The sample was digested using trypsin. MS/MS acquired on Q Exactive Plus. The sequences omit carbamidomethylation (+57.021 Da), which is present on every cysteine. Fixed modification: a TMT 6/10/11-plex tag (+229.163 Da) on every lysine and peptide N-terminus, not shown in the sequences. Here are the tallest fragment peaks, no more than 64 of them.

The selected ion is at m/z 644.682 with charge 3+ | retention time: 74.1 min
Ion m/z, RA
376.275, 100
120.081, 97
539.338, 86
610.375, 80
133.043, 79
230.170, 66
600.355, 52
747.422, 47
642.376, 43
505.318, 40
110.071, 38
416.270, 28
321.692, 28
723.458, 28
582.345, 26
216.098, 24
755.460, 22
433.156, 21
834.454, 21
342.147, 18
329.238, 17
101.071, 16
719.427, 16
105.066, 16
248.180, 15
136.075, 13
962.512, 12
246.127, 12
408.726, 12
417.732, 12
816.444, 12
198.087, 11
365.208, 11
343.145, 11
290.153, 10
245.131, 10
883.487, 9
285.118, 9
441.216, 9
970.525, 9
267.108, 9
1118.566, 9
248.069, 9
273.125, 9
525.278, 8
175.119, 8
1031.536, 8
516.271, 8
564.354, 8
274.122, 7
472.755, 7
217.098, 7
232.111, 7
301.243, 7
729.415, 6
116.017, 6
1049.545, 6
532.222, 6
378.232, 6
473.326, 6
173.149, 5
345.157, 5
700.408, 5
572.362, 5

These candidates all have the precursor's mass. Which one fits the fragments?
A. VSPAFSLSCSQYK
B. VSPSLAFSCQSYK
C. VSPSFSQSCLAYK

C - VSPSFSQSCLAYK.

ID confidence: confident
Peak labels:
mz,ion
376.275,y(1)
120.081,imm F
539.338,y(2)
610.375,y(3)
133.043,imm C(cam)
230.170,intact tag
600.355,b(4)
747.422,b(5)
416.270,b(2)
723.458,y(4)
582.345,b(4)-H2O
216.098,internal SQ
834.454,b(6)
329.238,b(1)
101.071,imm Q
719.427,a(5)
136.075,imm Y
962.512,b(7)
246.127,internal CL-CO
816.444,b(6)-H2O
198.087,internal SQ-H2O
883.487,y(5)
970.525,y(6)
248.069,internal SC
1031.536,b(8)-H2O
274.122,internal CL
301.243,a(1)
729.415,b(5)-H2O
1049.545,b(8)
345.157,internal CLA
572.362,a(4)